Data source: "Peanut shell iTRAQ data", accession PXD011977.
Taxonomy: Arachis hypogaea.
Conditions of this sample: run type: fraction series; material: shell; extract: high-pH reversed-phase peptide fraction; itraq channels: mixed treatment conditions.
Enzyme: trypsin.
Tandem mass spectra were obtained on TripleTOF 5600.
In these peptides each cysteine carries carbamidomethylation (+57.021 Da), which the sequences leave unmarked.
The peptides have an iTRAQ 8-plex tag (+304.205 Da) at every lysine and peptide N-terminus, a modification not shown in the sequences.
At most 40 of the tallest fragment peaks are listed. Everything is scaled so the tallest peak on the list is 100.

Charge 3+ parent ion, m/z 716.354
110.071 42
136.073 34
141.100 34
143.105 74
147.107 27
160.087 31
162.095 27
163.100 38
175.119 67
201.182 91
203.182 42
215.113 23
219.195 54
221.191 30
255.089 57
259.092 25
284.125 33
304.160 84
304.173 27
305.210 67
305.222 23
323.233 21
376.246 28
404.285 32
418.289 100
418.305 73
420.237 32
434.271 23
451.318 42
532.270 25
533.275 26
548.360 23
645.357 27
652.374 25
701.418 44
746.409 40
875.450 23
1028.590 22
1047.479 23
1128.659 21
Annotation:
175.12 → y1
304.16 → y2
532.27 → y4
645.36 → y5
746.41 → y6
875.45 → y7
418.29 → b1
701.42 → b4
284.13 → internal PAD
Assignment: LPADVGDENGETIIDER [good]
Mods: only the fixed ones
Molecular formula: C83[13C]7H147N24[15N]O35
Monoisotopic mass: 2146.0697 Da
Backbone bonds with an ion: 8 of 16
Protein: Macro domain-containing protein (Ahy_B03g062507, A0A444ZUE9)
Residues: 265-281
Organism: Arachis hypogaea
Observed mass: 2146.040 Da